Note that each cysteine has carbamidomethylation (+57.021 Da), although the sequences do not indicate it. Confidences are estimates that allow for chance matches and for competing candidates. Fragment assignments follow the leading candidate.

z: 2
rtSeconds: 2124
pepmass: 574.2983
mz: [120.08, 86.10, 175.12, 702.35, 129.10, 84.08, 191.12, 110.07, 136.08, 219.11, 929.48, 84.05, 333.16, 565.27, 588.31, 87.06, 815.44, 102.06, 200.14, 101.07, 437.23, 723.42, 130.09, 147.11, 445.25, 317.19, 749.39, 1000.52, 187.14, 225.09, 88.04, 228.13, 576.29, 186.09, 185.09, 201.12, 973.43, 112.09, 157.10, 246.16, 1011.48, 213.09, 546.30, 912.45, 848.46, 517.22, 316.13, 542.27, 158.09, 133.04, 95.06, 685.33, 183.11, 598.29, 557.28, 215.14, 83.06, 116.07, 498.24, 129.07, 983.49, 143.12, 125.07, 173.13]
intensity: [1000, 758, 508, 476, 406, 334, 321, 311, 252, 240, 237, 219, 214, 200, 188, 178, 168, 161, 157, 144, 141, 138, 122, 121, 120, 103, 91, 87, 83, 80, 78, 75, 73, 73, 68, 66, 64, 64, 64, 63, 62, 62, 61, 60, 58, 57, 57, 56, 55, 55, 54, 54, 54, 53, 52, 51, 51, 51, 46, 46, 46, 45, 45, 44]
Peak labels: 120.08 -> Imm-F, 86.10 -> Imm-L/I, 175.12 -> y1+, 702.35 -> y6+, 191.12 -> a2+, 219.11 -> b2+, 929.48 -> y8+, 84.05 -> Imm-Q-NH3, 333.16 -> b3+, 588.31 -> y5+, 87.06 -> Imm-N, 815.44 -> y7+, 200.14 -> int NL-CO, 101.07 -> Imm-Q, 445.25 -> y4+, 317.19 -> y3+, 1000.52 -> y9+, 228.13 -> int NL, 186.09 -> int AN, 112.09 -> Imm-R-NH3, 246.16 -> y2+, 912.45 -> y8-NH3+, 316.13 -> b3-NH3+, 542.27 -> b5-H2O+, 158.09 -> y1-NH3+, 685.33 -> b6-H2O+, 983.49 -> y9-NH3+
Best match: FANLNE[+14.0157]QAAR
Chance of being right: 0.90
Not ruled out: none found
Theoretical neutral mass: 1146.5782 Da | Mass error: +3.4 ppm | Intensity explained: 60% | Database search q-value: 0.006 | Precursor neutral mass: 1146.582 Da | Residues whose order the peaks leave open: none

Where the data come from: Organisms in this study: Homo sapiens and Mus musculus. Sample conditions: strain: hiPSC-derived induced neurons; material: induced neurons; time: 3 weeks; extract: postsynaptic density fraction. Enzyme: trypsin. The peptide ions were fragmented by HCD; the mass spectrometer was Q Exactive.